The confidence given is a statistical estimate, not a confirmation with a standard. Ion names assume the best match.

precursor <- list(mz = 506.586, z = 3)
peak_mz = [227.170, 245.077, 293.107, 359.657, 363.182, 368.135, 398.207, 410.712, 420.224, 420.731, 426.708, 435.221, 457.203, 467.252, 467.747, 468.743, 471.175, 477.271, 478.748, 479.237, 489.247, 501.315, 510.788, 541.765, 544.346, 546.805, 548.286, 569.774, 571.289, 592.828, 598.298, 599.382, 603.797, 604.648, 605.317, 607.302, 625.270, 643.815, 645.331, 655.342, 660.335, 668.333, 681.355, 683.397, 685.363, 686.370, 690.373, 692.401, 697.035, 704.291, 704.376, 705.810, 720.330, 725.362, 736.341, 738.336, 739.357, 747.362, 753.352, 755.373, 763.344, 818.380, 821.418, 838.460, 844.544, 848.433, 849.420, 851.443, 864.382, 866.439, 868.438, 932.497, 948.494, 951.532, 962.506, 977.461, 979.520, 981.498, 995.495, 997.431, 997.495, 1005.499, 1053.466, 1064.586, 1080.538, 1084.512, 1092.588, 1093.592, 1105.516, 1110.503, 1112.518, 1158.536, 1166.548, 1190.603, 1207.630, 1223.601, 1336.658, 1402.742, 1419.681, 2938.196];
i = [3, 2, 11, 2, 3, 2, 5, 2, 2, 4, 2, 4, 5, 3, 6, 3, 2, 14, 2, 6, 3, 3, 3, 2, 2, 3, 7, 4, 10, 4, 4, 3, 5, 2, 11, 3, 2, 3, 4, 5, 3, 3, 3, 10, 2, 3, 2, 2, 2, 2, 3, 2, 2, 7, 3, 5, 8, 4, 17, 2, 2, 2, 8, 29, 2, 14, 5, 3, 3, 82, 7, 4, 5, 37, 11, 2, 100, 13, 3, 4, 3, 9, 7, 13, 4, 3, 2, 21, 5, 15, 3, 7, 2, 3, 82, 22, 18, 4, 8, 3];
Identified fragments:
- internal-LI, 227.17
- internal-DE, 245.08
- y2-H2O, 293.11
- internal-SYLI, 477.27
- b9++, 546.81
- a6, 725.36
- b6, 753.35
- b7-H2O, 848.43
- b7-NH3, 849.42
- b7, 866.44
- a8, 951.53
- b8-NH3, 962.51
- b8, 979.52
- y9-H2O, 1112.52
- b10-NH3, 1190.60
- b10, 1207.63
- b11, 1336.66
Sequence: KMKDSYLILDEY, 98%
Theoretical neutral mass: 1516.7483 Da; Protein: S-adenosylmethionine-dependent nucleotide dehydratase RSAD2 (RSAD2, Q8WXG1); Precursor neutral mass: 1516.736 Da

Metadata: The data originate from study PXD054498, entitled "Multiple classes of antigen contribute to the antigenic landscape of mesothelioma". Sample organism: Homo sapiens. Protease digestion: not performed. Mass spectrometer: Bruker Daltonics timsTOF series.